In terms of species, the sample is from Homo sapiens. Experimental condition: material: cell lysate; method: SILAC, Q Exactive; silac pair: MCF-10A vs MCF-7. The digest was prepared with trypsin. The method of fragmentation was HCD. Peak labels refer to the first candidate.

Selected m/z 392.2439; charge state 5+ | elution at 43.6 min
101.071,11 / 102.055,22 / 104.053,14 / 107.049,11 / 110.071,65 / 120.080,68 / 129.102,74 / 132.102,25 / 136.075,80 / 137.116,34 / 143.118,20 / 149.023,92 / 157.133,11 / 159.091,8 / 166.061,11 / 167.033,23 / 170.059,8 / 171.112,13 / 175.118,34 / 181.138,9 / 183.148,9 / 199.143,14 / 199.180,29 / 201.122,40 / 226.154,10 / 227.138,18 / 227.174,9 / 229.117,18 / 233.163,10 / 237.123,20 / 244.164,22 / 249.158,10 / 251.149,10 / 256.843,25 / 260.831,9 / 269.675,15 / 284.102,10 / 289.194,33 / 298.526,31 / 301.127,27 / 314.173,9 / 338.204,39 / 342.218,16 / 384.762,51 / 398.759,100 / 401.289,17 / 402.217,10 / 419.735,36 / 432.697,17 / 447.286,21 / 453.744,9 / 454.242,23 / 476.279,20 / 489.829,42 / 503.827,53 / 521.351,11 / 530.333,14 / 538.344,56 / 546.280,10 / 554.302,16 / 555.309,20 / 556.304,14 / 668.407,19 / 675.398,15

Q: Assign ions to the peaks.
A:
y1+ +R: 175.118
y3+ +LL: 401.289
y4+ +H: 538.344
y4++: 269.675
y5+ +H: 675.398
y5++: 338.204
y6++ +Y: 419.735
y7++ +I: 476.279
b5++: 342.218
b6++ +L: 398.759
b7++ +P: 447.286
b7+++: 298.526
b8++ +L: 503.827
E immonium: 102.055
H immonium: 110.071
Y immonium: 136.075

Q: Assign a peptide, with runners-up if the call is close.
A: KRRELLPLIYHHLLR
Confidence in the match: high

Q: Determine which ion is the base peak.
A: The annotation at m/z 398.759 is b6++, which stands for the first 6 residues (KRRELL), charge 2+.

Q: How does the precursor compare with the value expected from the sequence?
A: The theoretical value, m/z 392.2452, yields a relative error of -3.4 ppm.